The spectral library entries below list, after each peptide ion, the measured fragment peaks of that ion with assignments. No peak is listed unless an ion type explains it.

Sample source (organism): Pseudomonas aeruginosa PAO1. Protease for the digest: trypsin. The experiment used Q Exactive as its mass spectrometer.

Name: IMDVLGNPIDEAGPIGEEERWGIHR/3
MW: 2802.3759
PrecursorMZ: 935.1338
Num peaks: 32
215.102 4 int DV
217.136 21 a2
245.131 10 b2
247.074 6 int MD
285.155 4 int LGN
328.186 7 int DVL
346.142 14 int MDV
360.157 43 b3
431.230 17 a4
459.225 23 b4
544.316 3 a5
572.311 4 b5
629.334 3 b6
634.809 3 y10++
726.344 5 b7-NH3
768.388 8 y13++
803.905 11 y14++
859.422 5 y15-H2O++
868.427 31 y15++
925.939 13 y16++
982.481 6 y17++
1022.500 5 y18-NH3++
1031.010 100 y18++
1079.527 4 y19-NH3++
1088.032 20 y19++
1108.036 6 y20-NH3++
1116.541 88 y20++
1164.574 4 y21-NH3++
1173.084 38 y21++
1222.619 10 y22++
1280.137 20 y23++
1345.658 3 y24++
Assignment confidence: 99%